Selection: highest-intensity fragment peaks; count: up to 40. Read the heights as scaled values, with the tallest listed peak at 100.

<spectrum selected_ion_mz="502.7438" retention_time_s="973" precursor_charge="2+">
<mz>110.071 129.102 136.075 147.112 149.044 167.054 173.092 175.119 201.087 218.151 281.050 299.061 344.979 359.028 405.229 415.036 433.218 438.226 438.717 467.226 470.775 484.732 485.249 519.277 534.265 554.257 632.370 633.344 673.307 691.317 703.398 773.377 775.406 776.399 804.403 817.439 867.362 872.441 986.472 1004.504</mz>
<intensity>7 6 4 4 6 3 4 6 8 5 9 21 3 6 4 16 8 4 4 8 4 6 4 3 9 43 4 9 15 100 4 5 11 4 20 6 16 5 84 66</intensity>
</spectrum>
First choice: EAIHSYER
Estimated probability: 0.99
Molecular formula: C43H65N13O15; Monoisotopic mass: 1003.4723 Da; Species: Drosophila melanogaster; Measured neutral mass: 1003.473 Da; Residues the ladder does not order: Y6-E7
Explained peaks: {"y5": 691.317, "y4": 554.257, "y6": 804.403, "y5-H2O": 673.307, "b2": 201.087, "b4-H2O": 433.218, "y3": 467.226, "imm H": 110.071, "y1": 175.119, "imm Y": 136.075, "a2": 173.092, "y7^2": 438.226}

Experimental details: Species of origin: Drosophila melanogaster. Experimental condition: strain: S2 cells; material: nuclear extract; extract: immunoprecipitation eluate. Peptides were generated by digestion with trypsin. The measurements were made on Orbitrap Fusion Lumos.